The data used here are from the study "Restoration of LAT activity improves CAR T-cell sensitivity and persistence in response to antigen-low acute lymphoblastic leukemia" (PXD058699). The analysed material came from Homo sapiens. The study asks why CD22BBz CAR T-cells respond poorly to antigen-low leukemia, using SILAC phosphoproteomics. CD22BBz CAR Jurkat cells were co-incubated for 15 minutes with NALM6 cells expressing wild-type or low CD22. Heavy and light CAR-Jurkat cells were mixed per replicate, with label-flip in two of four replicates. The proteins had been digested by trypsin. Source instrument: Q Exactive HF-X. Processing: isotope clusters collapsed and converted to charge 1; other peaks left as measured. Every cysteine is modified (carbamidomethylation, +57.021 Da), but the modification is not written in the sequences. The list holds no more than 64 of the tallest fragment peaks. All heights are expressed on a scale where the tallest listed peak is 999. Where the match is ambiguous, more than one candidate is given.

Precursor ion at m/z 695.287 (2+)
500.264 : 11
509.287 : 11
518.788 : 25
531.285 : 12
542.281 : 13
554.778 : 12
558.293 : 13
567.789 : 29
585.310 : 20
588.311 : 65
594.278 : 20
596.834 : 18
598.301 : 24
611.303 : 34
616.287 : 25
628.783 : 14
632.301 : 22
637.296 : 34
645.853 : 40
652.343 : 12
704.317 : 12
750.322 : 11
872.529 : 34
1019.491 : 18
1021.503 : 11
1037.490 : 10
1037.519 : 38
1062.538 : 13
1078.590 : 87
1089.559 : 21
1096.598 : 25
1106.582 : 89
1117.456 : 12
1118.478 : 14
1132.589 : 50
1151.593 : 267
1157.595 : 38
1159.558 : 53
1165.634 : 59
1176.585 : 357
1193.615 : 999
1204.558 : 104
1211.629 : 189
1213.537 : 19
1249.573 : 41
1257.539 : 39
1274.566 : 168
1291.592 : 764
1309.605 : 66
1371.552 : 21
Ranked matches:
1. DNRRS(+79.97)PS(+79.97)LER | 90%
Modified residues: phosphorylation on S5 and phosphorylation on S7
Calculated mass: 1388.5599 Da
Explained intensity: 15%
Cleavages seen: 2 of 9
Protein: Ribonuclease 3 (DROSHA, Q9NRR4)
Organism: Homo sapiens
Measured neutral mass: 1388.559 Da
Annotated peaks:
b4+ 542.281
b5-H3PO4+ 611.303
y6-H3PO4+ 750.322
y8-H3PO4+ 1062.538
y9-H3PO4+ 1176.585
y9+ 1274.566